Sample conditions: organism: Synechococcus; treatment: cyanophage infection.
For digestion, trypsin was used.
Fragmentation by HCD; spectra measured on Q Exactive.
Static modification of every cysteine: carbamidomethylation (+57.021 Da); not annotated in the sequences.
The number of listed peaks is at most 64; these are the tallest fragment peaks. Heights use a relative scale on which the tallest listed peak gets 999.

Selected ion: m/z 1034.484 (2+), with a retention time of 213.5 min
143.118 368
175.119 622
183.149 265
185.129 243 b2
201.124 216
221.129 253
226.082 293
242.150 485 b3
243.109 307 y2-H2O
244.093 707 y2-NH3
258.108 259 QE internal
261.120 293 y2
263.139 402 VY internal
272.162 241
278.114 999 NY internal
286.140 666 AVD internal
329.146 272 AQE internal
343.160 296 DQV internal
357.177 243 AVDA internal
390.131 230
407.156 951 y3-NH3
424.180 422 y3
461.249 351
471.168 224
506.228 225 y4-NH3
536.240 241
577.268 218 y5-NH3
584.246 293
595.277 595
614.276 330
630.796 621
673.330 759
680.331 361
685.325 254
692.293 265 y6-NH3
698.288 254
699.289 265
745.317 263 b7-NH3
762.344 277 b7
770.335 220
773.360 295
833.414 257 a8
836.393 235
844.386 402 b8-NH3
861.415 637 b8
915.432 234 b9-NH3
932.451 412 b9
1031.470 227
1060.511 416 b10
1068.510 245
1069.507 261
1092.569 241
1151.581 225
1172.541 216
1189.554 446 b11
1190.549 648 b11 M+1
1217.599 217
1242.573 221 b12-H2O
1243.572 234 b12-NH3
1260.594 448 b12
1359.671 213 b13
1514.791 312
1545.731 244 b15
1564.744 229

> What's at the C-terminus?
Glutamine, symbol Q.

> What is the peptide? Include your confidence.
LAGNYDQVAQEAVDAVYNQ [very high, 99%]